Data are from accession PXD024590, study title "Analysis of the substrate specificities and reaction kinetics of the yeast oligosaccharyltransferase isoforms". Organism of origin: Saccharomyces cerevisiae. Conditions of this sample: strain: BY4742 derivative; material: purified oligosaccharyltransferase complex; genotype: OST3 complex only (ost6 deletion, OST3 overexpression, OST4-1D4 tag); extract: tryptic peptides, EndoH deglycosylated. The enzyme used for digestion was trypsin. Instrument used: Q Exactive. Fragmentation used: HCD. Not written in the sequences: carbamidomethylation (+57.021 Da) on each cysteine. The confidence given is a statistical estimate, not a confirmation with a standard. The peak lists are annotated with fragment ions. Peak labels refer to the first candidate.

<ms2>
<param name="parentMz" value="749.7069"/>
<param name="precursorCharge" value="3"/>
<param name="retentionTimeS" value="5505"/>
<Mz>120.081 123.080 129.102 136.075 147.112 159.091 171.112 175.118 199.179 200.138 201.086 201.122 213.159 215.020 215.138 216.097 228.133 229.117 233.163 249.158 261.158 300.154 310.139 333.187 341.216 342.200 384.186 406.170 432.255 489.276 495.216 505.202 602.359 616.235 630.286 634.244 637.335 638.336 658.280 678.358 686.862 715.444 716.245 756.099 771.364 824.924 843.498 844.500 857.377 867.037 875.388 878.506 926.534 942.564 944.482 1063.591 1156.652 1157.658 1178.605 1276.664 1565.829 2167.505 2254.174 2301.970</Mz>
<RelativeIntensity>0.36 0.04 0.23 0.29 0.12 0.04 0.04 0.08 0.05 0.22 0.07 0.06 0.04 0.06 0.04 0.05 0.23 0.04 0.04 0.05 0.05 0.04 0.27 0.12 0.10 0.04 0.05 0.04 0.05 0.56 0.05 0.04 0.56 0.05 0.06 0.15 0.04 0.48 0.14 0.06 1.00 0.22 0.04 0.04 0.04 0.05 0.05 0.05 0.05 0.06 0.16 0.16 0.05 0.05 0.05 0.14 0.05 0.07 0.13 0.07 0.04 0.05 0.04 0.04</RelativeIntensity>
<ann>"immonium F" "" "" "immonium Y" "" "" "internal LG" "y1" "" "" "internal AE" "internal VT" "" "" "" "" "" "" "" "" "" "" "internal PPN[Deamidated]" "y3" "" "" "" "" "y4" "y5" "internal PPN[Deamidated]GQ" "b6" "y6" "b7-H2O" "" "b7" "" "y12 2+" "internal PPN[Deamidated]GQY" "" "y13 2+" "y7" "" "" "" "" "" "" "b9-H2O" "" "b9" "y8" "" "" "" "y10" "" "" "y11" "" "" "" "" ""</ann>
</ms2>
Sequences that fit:
#1 DGGGFAELQPPN[Deamidated]GQYILGVTGR: almost certain
Mods: deamidation on N12
Chemical formula: C99H151N27O33
Bond coverage: 13 of 21